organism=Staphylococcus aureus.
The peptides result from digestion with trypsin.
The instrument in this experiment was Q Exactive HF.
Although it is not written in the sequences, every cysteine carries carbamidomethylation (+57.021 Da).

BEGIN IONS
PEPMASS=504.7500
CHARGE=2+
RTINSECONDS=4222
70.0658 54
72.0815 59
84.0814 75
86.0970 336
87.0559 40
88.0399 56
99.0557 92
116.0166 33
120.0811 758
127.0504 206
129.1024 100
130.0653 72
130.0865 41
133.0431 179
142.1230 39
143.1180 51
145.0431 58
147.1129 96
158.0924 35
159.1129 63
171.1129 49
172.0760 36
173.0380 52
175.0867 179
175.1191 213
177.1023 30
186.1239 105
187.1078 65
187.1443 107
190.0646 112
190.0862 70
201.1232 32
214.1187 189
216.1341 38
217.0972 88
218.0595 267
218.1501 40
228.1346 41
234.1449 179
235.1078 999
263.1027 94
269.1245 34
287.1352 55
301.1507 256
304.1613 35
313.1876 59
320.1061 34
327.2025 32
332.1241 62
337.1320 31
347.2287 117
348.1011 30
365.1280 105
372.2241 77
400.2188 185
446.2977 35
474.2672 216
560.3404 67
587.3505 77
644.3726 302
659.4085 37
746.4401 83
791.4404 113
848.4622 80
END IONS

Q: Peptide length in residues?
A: 9 residues.

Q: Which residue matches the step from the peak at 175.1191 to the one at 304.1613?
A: A gap of 129.0422 fits glutamate (E), residue mass 129.0426.

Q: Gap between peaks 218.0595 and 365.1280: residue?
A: The residue matching the gap of 147.0685 is phenylalanine (F), residue mass 147.0684.

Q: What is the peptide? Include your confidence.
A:
* CGFGLGLER (0.99)

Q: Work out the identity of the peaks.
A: imm L/I 86.0970, imm F 120.0811, a1 133.0431, internal GL-CO 143.1180, y1-NH3 158.0924, internal GL 171.1129, y1 175.1191, a2 190.0646, b2 218.0595, internal GLG 228.1346, y2-NH3 287.1352, y2 304.1613, a3 337.1320, b3 365.1280, y3-NH3 400.2188, y4 474.2672, y5 587.3505, y6 644.3726, y7 791.4404, y8 848.4622